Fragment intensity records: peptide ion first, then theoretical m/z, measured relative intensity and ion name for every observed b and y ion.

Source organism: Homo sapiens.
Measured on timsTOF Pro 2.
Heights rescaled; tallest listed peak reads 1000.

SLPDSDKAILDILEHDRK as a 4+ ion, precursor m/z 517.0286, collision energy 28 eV
303.214:992 <y2>
399.217:1000 <y6²⁺>
455.759:653 <y7²⁺>
626.356:919 <y10²⁺>
661.875:629 <y11²⁺>
684.342:669 <y5>
797.426:541 <y6>
910.510:323 <y7>
932.992:290 <y16²⁺>
1025.537:153 <y8>
1040.562:323 <b10>

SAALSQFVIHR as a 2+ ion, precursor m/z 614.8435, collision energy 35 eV
230.114:291 <b3>
312.178:285 <y2>
343.198:140 <b4>
425.262:384 <y3>
430.230:155 <b5>
524.330:167 <y4>
558.288:122 <b6>
671.399:419 <y5>
705.357:87 <b7>
799.457:409 <y6>
804.425:293 <b8>
886.489:1000 <y7>
917.509:221 <b9>
999.573:370 <y8>
1054.568:109 <b10>
1070.611:122 <y9>

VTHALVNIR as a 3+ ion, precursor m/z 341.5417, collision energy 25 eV
288.203:696 <y2>
338.182:672 <b3>
402.246:872 <y3>
409.219:856 <b4>
411.751:656 <y7²⁺>
462.275:1000 <y8²⁺>
501.314:752 <y4>
522.303:296 <b5>
614.398:216 <y5>
621.372:456 <b6>
685.436:912 <y6>

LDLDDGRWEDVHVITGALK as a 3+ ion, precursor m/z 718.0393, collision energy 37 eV
419.761:591 <y8²⁺>
469.295:732 <y9²⁺>
602.387:627 <y6>
701.456:253 <y7>
726.331:556 <b12²⁺>
762.420:613 <y13²⁺>
775.865:556 <b13²⁺>
832.407:761 <b14²⁺>
838.515:134 <y8>
848.444:1000 <y15²⁺>
882.931:493 <b15²⁺>
905.958:486 <y16²⁺>
911.442:641 <b16²⁺>
946.961:556 <b17²⁺>
962.500:627 <y17²⁺>
1003.503:486 <b18²⁺>
1020.013:993 <y18²⁺>
1181.652:394 <y11>
1215.528:634 <b10>

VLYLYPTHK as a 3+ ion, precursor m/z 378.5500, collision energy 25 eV
284.172:1000 <y2>
376.223:454 <b3>
482.272:447 <y4>
489.307:815 <b4>
645.336:532 <y5>
652.370:333 <b5>
758.420:383 <y6>
921.483:319 <y7>

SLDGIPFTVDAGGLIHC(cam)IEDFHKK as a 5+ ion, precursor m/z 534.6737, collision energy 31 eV
373.172:529 <b4>
412.267:588 <y3>
538.763:555 <y8²⁺>
559.335:451 <y4>
674.362:464 <y5>
720.377:575 <y11²⁺>
730.377:359 <b7>
777.398:673 <y13²⁺>
803.405:758 <y6>
812.917:1000 <y14²⁺>
870.430:458 <y15²⁺>
1076.519:229 <y8>
1213.578:261 <y9>